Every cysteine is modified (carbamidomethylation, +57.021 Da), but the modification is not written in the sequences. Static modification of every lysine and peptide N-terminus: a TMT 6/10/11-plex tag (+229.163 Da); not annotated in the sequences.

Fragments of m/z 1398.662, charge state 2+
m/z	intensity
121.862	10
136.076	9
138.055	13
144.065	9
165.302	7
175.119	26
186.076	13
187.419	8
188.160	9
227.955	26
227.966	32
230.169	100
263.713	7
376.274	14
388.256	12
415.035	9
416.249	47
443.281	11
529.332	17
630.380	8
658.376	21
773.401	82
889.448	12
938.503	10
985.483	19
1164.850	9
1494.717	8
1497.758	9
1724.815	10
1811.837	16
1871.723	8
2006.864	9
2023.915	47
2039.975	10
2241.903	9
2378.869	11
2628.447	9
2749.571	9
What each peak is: 175.119 is y1+; 889.448 is y8+; 1494.717 is y13+; 1724.815 is y15+; 1811.837 is y16+; 2023.915 is y18+; 416.249 is b1+; 529.332 is b2+; 658.376 is b3+; 773.401 is b4+; 985.483 is b6+; 388.256 is a1+; 630.380 is a3+; 230.169 is cleaved tag
Proposed peptide: WLEDPDSTETEEFVNAQNSISR
Certainty: very likely, 90%
Not ruled out: none
Molecular formula: C117[13C]4H183N30[15N]O45 | Explained intensity: 61% | Backbone bonds with an ion: 9 of 21 | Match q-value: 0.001

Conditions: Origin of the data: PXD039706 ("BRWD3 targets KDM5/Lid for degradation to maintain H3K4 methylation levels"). This sample is of Drosophila melanogaster origin. Experimental condition: material: embryos; time: 18-24 h after egg laying; extract: anti-HA immunoprecipitation; mixed conditions: BRWD3-HA IP and Oregon-R control IP, 3 replicates each. Proteins were digested with trypsin. The mass spectrometer used was Orbitrap Fusion, with HCD as the fragmentation method.